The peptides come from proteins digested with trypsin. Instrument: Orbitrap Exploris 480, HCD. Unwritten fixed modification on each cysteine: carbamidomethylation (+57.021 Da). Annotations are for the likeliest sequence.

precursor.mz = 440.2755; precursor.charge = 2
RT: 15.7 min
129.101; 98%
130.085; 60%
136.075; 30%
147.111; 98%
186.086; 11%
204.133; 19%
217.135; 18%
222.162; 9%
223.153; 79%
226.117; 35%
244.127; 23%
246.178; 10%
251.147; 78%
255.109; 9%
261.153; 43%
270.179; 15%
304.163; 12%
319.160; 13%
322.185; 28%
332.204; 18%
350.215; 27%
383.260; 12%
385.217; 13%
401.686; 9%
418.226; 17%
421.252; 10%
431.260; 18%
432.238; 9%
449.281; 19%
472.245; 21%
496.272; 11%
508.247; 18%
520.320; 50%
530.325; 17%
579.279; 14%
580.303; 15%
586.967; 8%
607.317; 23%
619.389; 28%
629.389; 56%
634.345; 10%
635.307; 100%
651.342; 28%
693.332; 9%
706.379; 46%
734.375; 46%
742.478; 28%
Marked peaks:
129.101,y1-H2O+
130.085,y1-NH3+
147.111,y1+
223.153,a2+
244.127,y2-NH3+
251.147,b2+
261.153,y2+
270.179,VVA internal
332.204,b3-H2O+
350.215,b3+
383.260,IVVA internal
431.260,y4+
449.281,b4+
520.320,b5+
530.325,y5+
619.389,b6+
629.389,y6+
742.478,y7+
Candidate sequences:
1. HIVVAVNK (about even, 60%)
2. HLVVAVNK (about even, 40%)
The I/L forms fit the peaks equally well.
Neutral mass: 878.536 Da